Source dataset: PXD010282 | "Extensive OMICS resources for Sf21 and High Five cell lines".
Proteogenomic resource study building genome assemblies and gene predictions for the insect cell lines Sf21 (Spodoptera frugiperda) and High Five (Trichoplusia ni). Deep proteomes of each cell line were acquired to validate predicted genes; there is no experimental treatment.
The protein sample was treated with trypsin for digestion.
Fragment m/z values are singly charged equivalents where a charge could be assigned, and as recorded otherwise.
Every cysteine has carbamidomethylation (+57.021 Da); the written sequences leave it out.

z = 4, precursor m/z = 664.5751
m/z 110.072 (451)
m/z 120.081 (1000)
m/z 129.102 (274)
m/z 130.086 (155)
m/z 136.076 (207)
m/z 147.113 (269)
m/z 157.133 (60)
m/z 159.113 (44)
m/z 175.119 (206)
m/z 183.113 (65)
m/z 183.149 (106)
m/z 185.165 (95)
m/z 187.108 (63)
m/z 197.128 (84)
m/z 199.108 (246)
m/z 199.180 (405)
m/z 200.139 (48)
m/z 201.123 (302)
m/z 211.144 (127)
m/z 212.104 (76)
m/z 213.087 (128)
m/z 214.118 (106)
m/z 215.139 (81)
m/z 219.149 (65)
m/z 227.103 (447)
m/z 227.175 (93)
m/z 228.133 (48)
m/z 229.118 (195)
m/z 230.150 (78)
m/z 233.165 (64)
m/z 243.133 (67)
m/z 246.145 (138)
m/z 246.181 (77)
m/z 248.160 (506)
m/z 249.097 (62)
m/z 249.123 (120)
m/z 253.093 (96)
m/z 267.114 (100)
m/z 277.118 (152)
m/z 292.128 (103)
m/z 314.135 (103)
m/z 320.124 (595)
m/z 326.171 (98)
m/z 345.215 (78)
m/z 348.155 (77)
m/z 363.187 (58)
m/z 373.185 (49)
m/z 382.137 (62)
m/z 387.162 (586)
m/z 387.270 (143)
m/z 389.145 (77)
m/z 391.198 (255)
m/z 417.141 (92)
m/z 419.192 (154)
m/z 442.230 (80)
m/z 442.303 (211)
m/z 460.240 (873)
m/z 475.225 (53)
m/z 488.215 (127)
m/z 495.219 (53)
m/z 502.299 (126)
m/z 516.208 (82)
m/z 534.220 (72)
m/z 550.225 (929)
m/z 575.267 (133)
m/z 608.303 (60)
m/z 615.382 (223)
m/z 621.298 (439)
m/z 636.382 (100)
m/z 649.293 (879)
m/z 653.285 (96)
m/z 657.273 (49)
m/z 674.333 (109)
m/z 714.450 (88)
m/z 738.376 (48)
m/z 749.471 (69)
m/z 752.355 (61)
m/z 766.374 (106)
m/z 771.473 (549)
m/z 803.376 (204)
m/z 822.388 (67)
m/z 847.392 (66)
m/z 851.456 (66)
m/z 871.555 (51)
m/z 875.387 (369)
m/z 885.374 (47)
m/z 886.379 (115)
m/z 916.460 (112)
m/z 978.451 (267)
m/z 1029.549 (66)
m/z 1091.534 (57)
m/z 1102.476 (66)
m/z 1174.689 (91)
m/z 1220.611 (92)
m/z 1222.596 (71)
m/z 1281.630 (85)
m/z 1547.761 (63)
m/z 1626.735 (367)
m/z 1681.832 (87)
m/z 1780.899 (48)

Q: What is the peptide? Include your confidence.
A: {"RDN[Deamidated]YVPEVSALEHDIIEVDPDTK": "secure, 98%"}

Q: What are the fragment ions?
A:
| m/z | ion |
|---|---|
| 110.072 | immonium H |
| 129.102 | y1-H2O |
| 130.086 | y1-NH3 |
| 136.076 | immonium Y |
| 147.113 | y1 |
| 230.150 | y2-H2O |
| 248.160 | y2 |
| 314.135 | PDT internal |
| 326.171 | VPE internal |
| 363.187 | y3 |
| 382.137 | EHD internal |
| 387.162 | b3 |
| 442.230 | y4-H2O |
| 460.240 | y4 |
| 495.219 | LEHD internal |
| 550.225 | b4 |
| 575.267 | y5 |
| 621.298 | a5 |
| 649.293 | b5 |
| 674.333 | y6 |
| 803.376 | y7 |
| 847.392 | a7 |
| 875.387 | b7 |
| 916.460 | y8 |
| 1029.549 | y9 |
| 1281.630 | y11 |
| 1626.735 | b14 |
| 1681.832 | y15 |
| 1780.899 | y16 |

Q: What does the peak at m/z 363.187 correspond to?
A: The ion at m/z 363.187 is y3, corresponding to the last 3 residues (DTK), charge 1+.

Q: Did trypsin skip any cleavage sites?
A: Yes, 1: after R1.